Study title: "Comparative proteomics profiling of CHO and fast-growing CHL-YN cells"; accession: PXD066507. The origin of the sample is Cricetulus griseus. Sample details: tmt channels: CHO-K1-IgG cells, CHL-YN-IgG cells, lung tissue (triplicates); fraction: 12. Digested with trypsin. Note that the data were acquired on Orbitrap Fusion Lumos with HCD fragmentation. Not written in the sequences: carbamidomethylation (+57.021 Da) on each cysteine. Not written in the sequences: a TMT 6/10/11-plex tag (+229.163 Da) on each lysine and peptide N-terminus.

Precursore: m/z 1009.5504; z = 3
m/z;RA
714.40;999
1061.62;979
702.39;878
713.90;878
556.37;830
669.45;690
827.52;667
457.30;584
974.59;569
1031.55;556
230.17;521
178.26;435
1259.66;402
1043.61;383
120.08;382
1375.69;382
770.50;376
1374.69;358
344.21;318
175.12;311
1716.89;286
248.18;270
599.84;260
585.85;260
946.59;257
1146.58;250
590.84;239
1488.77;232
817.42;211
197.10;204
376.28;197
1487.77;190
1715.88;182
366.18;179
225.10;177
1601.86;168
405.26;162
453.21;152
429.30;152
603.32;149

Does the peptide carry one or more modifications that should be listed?
The answer is no.

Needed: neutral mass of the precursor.
3025.629 Da, obtained as 3 × (m/z − 1.00728).

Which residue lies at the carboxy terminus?
Arginine, symbol R.

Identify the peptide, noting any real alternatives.
NLVLTGFSHIDLIDLDTIDVSNLNR
Certainty: secure

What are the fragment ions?
b11²⁺+i = 714.40; b8 = 1061.62; y6 = 702.39; b11²⁺ = 713.90; b3 = 556.37; b4 = 669.45; b6 = 827.52; b2 = 457.30; b7 = 974.59; y9 = 1031.55; intact tag = 230.17; y11 = 1259.66; b8-H2O = 1043.61; imm. F = 120.08; y12+i = 1375.69; b5 = 770.50; y12 = 1374.69; b1 = 344.21; y1 = 175.12; y15+i = 1716.89; b9²⁺ = 599.84; a7 = 946.59; y10 = 1146.58; b9-H2O²⁺ = 590.84; y13+i = 1488.77; y7 = 817.42; SH-CO internal = 197.10; y13 = 1487.77; y15 = 1715.88; HID internal = 366.18; SH internal = 225.10; SHID internal = 453.21; a2 = 429.30; y5 = 603.32

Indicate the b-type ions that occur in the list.
b1, b2, b3, b4, b5, b6, b7, b8, b9 and b11.